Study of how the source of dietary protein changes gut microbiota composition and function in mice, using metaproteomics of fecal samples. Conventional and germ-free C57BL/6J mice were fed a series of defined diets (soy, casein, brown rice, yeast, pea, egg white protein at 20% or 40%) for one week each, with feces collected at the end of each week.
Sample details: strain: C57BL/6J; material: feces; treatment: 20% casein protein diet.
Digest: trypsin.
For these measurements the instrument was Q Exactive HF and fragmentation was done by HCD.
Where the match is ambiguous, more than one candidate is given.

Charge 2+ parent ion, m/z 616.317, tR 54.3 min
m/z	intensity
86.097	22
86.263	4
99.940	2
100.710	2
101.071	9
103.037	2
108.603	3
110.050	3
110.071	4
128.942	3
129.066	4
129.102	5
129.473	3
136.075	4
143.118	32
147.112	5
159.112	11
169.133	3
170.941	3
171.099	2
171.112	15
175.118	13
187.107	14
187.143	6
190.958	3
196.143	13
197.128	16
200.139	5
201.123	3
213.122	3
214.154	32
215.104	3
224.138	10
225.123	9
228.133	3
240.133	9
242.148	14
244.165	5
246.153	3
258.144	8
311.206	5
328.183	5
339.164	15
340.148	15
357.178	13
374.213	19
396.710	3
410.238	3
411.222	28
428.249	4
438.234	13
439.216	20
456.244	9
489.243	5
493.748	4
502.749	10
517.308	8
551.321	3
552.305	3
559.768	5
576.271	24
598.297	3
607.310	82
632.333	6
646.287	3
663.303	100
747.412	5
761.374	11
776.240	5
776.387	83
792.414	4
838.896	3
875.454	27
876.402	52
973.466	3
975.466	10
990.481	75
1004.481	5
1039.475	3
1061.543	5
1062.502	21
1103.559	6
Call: QLDVLSSDQAR
How sure: 99%
Lower-ranked matches: -
Calculated mass: 1230.6204 Da
Matched intensity: 63%
Cleavages seen: 10 of 10
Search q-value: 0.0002
Protein match: Keratin, type II cuticular Hb4 (Krt84, Q99M73)
Residues: 232-242
Order taken from the database: none
Peak annotations: 86.097 [immonium L/I], 101.071 [a1], 175.118 [y1], 187.107 [internal DV-CO], 201.123 [internal LS], 214.154 [a2], 215.104 [internal DV], 224.138 [b2-H2O], 225.123 [b2-NH3], 242.148 [b2], 246.153 [y2], 328.183 [internal LDV], 339.164 [b3-H2O], 340.148 [b3-NH3], 357.178 [b3], 374.213 [y3], 428.249 [a4], 438.234 [y8++], 439.216 [b4-NH3], 456.244 [b4], 489.243 [y4], 551.321 [b5-H2O], 552.305 [b5-NH3], 576.271 [y5], 607.310 [precursor-H2O++], 663.303 [y6], 776.387 [y7], 875.454 [y8], 990.481 [y9], 1103.559 [y10]